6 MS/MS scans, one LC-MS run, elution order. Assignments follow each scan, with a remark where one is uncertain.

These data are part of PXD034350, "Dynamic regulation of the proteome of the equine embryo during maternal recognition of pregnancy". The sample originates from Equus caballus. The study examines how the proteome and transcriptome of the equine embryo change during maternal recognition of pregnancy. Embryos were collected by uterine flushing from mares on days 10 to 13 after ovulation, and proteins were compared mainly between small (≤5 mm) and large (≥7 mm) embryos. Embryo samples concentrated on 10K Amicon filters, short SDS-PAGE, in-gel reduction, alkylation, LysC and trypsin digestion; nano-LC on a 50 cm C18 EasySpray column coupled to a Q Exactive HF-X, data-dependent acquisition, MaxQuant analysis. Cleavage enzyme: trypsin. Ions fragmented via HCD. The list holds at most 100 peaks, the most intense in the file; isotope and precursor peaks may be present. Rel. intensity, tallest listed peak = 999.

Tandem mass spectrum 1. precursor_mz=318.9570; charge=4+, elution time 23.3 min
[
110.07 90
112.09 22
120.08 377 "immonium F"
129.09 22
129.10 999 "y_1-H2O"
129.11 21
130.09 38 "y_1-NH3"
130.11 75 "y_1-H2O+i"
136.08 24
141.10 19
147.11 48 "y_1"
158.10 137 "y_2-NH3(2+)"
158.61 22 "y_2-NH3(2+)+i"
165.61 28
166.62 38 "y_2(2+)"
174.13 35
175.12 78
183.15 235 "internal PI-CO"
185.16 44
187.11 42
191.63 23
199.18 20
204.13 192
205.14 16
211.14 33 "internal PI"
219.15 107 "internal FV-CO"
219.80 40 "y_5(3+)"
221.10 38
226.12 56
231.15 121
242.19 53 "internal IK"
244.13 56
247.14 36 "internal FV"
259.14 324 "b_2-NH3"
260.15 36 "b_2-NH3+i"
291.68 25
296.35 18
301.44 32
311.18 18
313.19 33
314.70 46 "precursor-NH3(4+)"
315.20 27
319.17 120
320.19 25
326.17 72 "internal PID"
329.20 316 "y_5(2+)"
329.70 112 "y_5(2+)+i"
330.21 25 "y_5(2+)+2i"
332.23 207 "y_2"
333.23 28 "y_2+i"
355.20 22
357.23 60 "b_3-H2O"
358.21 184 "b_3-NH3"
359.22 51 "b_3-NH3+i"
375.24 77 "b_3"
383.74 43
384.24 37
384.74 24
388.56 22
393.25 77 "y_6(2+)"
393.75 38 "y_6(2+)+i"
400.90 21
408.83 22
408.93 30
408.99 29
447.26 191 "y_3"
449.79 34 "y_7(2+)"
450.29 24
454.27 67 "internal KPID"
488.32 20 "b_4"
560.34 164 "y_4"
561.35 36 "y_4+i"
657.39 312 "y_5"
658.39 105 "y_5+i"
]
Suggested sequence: KFVIKPIDK(cam)K
How sure: about even, 45%
Other contenders: KFVIKPIDKK(cam) (less likely, 30%); other (less likely, 25%)

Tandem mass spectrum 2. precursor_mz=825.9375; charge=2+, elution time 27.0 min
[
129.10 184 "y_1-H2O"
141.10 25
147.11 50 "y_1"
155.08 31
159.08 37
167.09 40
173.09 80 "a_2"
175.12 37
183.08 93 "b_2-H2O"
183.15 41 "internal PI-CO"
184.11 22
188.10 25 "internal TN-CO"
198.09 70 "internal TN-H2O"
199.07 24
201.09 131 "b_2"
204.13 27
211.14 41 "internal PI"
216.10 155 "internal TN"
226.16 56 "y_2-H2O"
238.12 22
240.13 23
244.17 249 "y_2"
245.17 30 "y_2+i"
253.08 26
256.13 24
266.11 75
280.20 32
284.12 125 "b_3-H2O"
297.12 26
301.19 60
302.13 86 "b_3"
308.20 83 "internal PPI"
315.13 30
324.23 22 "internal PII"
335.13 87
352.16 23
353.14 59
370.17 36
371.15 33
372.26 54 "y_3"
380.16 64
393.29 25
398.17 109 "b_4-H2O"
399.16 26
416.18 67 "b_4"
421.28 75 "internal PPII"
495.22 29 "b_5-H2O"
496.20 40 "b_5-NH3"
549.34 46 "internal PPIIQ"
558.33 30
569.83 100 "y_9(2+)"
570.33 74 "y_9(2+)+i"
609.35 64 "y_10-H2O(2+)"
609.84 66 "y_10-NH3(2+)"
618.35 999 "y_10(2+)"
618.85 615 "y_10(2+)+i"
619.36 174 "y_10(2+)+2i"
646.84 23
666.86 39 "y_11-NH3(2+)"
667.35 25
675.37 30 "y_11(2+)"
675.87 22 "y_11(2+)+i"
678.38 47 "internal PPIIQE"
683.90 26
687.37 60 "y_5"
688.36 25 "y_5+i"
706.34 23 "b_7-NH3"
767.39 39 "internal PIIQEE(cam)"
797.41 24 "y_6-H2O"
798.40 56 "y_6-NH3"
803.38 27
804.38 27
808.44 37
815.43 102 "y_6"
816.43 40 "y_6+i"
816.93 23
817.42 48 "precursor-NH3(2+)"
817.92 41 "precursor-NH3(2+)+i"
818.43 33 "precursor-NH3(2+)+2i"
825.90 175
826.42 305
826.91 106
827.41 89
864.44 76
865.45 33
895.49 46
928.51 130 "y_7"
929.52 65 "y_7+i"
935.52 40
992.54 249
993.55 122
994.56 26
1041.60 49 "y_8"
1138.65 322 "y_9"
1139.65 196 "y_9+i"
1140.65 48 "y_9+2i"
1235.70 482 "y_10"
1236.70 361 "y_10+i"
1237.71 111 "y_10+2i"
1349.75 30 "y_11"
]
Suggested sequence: EATNPPIIQEE(cam)KPK
How sure: about even, 60%
Other contenders: EATNPPIIQE(cam)EKPK (less likely, 15%); other (less likely, 25%)

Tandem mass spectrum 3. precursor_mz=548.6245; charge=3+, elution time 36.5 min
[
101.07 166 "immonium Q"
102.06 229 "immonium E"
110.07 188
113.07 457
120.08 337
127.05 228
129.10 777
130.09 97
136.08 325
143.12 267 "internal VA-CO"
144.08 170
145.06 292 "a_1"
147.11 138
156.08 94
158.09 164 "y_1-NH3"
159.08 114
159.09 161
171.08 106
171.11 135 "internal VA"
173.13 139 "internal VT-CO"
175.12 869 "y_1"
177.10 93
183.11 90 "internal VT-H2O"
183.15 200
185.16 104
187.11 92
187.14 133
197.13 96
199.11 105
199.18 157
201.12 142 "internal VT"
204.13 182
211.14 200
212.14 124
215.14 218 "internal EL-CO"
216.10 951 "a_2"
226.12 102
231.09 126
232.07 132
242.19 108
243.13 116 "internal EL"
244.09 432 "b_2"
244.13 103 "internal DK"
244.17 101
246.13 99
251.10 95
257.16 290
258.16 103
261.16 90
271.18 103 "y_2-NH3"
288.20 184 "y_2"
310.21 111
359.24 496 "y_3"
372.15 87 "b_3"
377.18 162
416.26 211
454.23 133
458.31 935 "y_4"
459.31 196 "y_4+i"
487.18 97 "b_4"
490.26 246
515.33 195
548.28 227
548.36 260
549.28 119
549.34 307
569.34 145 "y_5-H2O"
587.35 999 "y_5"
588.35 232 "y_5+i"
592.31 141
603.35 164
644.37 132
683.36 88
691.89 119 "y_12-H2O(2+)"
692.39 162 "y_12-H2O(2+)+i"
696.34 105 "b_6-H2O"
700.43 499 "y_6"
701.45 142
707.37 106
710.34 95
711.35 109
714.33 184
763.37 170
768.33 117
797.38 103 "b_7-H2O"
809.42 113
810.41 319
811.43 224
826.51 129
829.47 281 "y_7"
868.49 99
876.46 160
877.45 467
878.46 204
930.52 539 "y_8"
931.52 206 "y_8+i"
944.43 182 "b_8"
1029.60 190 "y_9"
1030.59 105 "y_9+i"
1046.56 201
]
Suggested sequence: (cam)-DAQDKVTELEVALR
How sure: about even, 45%
Other contenders: D(cam)AQDKVTELEVALR (less likely, 30%); other (less likely, 25%)

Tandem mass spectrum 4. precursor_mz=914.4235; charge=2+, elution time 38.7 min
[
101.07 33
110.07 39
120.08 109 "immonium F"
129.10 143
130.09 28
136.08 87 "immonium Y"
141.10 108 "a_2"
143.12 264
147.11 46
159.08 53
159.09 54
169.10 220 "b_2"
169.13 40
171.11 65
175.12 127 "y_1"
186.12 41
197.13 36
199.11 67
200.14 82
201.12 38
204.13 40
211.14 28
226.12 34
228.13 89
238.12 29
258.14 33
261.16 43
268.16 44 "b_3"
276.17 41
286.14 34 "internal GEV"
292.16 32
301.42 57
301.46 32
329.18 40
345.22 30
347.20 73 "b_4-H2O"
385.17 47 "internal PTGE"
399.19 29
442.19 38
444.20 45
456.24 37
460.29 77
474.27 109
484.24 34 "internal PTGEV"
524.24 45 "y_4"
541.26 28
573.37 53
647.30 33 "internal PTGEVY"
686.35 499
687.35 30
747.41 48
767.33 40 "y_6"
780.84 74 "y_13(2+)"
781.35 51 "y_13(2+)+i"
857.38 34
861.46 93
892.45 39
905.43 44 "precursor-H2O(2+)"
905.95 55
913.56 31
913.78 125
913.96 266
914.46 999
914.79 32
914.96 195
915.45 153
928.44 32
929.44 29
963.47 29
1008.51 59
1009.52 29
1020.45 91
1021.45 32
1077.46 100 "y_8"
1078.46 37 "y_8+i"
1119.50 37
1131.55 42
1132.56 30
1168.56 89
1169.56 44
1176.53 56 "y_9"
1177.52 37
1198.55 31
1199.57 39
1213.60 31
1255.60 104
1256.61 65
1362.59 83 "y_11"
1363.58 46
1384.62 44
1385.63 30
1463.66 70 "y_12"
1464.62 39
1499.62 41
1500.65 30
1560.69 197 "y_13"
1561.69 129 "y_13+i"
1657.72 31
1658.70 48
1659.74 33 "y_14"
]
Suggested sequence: APVPTGEVYFAD(cam)SFDR
How sure: less likely, 30%
Other contenders: APVPTGE(cam)VYFADSFDR (less likely, 5%); other (more likely than not, 65%)

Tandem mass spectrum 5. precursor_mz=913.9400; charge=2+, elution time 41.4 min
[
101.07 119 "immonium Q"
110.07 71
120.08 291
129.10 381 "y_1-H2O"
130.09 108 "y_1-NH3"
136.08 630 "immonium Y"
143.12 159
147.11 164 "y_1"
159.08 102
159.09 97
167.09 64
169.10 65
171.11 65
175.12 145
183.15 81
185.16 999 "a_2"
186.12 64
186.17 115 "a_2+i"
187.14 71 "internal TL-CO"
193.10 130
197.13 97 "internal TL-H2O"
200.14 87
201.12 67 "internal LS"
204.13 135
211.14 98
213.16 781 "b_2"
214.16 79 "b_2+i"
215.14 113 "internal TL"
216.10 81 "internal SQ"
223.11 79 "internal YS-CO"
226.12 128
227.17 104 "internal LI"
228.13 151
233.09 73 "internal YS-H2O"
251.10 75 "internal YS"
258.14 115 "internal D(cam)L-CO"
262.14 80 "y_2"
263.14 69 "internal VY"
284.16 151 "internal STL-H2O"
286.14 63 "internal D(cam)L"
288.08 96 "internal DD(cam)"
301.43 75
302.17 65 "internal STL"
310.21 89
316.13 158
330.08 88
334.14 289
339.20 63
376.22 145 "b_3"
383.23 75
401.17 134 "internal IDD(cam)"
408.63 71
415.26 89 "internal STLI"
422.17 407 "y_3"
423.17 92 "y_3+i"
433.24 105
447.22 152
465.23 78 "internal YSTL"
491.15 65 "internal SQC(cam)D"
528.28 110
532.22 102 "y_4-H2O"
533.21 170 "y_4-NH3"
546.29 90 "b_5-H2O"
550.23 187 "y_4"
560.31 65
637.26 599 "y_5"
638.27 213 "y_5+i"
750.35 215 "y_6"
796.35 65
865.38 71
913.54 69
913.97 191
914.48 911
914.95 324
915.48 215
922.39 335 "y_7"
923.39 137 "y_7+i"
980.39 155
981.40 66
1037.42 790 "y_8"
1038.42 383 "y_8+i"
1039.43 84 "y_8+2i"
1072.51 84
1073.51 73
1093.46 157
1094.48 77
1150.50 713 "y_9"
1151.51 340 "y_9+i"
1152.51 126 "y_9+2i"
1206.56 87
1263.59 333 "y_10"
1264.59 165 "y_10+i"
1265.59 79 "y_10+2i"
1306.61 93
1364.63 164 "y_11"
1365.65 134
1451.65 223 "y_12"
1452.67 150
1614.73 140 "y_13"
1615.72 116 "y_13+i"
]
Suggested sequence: LVYSTLIDD(cam)LSQC(cam)DK
How sure: about even, 60%
Other contenders: LVYSTLID(cam)DLSQC(cam)DK (less likely, 10%); other (less likely, 30%)

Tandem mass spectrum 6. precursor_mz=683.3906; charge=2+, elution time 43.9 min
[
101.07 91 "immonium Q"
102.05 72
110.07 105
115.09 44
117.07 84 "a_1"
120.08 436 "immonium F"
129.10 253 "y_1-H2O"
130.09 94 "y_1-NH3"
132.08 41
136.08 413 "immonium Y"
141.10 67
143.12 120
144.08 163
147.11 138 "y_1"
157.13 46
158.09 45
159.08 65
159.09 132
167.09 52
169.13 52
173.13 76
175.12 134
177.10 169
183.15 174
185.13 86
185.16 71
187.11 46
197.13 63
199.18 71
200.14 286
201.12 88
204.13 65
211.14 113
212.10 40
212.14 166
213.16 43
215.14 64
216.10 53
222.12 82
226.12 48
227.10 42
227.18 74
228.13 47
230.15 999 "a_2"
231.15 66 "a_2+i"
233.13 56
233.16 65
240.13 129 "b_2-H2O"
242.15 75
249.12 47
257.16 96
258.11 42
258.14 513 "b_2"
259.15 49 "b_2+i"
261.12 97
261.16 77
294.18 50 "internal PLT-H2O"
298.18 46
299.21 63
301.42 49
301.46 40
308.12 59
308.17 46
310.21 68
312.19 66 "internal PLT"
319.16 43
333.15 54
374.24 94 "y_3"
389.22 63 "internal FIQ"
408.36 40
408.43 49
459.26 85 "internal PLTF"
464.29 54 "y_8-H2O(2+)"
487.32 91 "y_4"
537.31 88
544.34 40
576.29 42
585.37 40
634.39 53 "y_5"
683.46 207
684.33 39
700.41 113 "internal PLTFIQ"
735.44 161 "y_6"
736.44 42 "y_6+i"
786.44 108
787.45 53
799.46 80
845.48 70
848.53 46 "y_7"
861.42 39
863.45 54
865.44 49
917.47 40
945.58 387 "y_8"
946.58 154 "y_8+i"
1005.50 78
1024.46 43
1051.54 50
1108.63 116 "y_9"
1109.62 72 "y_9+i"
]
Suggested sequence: (cam)-SLYPLTFIQVK
How sure: more likely than not, 65%
Other contenders: other (less likely, 35%)